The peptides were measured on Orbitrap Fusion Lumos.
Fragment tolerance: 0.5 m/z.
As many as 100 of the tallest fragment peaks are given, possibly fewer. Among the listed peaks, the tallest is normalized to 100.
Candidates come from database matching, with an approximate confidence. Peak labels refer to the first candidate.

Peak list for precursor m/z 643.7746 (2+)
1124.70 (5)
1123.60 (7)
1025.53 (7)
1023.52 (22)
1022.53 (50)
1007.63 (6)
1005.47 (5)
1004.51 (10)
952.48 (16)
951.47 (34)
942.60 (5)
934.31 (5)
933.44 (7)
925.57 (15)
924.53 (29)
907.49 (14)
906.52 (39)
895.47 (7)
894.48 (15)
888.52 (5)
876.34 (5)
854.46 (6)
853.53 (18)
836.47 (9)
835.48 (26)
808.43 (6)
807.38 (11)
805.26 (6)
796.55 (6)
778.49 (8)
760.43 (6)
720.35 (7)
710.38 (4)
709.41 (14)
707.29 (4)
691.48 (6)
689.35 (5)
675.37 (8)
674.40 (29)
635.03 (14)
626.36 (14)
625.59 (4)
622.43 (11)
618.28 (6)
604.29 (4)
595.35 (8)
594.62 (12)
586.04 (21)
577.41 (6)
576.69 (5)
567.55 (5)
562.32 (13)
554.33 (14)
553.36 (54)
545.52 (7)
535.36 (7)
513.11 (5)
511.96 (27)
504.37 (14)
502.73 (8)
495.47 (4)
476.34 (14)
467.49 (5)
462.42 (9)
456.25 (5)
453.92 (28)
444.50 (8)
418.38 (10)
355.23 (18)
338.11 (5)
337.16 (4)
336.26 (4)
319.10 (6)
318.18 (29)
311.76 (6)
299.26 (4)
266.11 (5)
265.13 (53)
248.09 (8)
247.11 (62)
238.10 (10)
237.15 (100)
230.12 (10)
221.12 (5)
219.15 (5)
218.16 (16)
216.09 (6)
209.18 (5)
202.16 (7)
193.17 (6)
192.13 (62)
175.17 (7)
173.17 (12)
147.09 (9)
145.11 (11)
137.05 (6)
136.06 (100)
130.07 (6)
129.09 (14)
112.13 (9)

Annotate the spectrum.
[(147.09, "y1+"), (951.47, "y9+"), (476.34, "y9++"), (1022.53, "y10+"), (511.96, "y10++"), (265.13, "b2+"), (336.26, "b3+"), (595.35, "b5+"), (709.41, "b6+"), (355.23, "b6++"), (924.53, "b9+"), (129.09, "y1-H2O+"), (216.09, "y2-H2O+"), (504.37, "y5-NH3+"), (674.40, "y7-H2O+"), (933.44, "y9-H2O+"), (1004.51, "y10-H2O+"), (247.11, "b2-H2O+"), (318.18, "b3-H2O+"), (577.41, "b5-H2O+"), (805.26, "b8-H2O+"), (906.52, "b9-H2O+"), (1123.60, "b11-NH3+"), (237.15, "a2+"), (635.03, "prec-H2O++"), (710.38, "b6+ 13C"), (907.49, "b9-H2O+ 13C"), (925.57, "b9+ 13C"), (952.48, "y9+ 13C"), (1023.52, "y10+ 13C"), (1124.70, "b11-NH3+ 13C")]

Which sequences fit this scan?
1) S(+79.97)PAMKNGGTESK	strong, 95%

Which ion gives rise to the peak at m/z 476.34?
The ion y9++ accounts for m/z 476.34: the last 9 residues (MKNGGTESK), charge 2+.

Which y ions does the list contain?
y1, y9 and y10.